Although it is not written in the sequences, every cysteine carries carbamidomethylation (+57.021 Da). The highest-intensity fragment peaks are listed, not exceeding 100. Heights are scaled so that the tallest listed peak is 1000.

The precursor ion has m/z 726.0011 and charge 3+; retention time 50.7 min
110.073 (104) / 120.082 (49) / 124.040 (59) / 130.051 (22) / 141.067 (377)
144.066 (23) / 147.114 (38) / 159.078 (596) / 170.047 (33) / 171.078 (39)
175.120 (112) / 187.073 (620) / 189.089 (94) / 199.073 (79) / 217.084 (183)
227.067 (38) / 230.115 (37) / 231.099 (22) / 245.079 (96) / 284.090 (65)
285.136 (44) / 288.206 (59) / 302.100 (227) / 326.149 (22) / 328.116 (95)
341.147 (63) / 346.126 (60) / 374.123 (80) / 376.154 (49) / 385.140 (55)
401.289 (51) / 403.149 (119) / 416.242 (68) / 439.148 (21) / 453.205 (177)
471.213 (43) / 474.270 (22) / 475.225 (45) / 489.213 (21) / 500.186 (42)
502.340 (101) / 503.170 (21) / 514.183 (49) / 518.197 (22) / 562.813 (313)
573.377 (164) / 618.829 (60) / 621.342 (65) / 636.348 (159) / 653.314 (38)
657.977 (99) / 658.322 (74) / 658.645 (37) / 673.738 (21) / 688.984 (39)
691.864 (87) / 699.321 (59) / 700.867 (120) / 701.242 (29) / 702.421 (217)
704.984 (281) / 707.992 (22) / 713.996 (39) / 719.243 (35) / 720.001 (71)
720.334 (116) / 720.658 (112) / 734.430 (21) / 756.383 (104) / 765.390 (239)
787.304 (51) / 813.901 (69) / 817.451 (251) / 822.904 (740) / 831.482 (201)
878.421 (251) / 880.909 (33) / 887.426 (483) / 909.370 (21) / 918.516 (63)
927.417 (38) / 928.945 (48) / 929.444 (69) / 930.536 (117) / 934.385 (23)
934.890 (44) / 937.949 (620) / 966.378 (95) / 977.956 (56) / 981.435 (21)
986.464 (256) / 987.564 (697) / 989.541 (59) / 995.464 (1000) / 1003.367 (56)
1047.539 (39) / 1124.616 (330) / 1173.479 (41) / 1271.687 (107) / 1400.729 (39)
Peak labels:
m/z 175.120: y1
m/z 288.206: y2
m/z 401.289: y3
m/z 502.340: y4
m/z 573.377: y5
m/z 702.421: y6
m/z 817.451: y7
m/z 930.536: y8
m/z 987.564: y9
m/z 1124.616: y10
m/z 562.813: y10^2
m/z 1271.687: y11
m/z 636.348: y11^2
m/z 1400.729: y12
m/z 700.867: y12^2
m/z 765.390: y13^2
m/z 822.904: y14^2
m/z 887.426: y15^2
m/z 937.949: y16^2
m/z 995.464: y17^2
m/z 187.073: b2
m/z 302.100: b3
m/z 403.149: b4
m/z 691.864: y12-H2O^2
m/z 756.383: y13-H2O^2
m/z 813.901: y14-H2O^2
m/z 878.421: y15-H2O^2
m/z 928.945: y16-H2O^2
m/z 929.444: y16-NH3^2
m/z 986.464: y17-H2O^2
m/z 284.090: b3-H2O
m/z 385.140: b4-H2O
m/z 514.183: b5-H2O
m/z 159.078: a2
m/z 720.001: parent-H2O^3
m/z 189.089: DT-CO internal
m/z 199.073: DT-H2O internal
m/z 217.084: DT internal
m/z 227.067: ED-H2O internal
m/z 231.099: TE internal
m/z 245.079: ED internal
m/z 285.136: FH internal
m/z 328.116: EDT-H2O internal
m/z 346.126: EDT internal
m/z 374.123: EDE internal
m/z 503.170: EDEE internal
m/z 110.073: imm. H
m/z 120.082: imm. F
m/z 720.334: parent-H2O^3 M+1
Best hit: GEDTEDEEFHGLDEATLLR, almost certain
Mass error: +9.7 ppm | Share of listed intensity explained: 76% | Cleavages seen: 17 of 18 | Protein match: Vacuolar protein-sorting-associated protein 25 (VPS25, Q9BRG1) | Organism: Homo sapiens

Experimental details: The sample comes from Homo sapiens. The spectra were recorded with HCD fragmentation.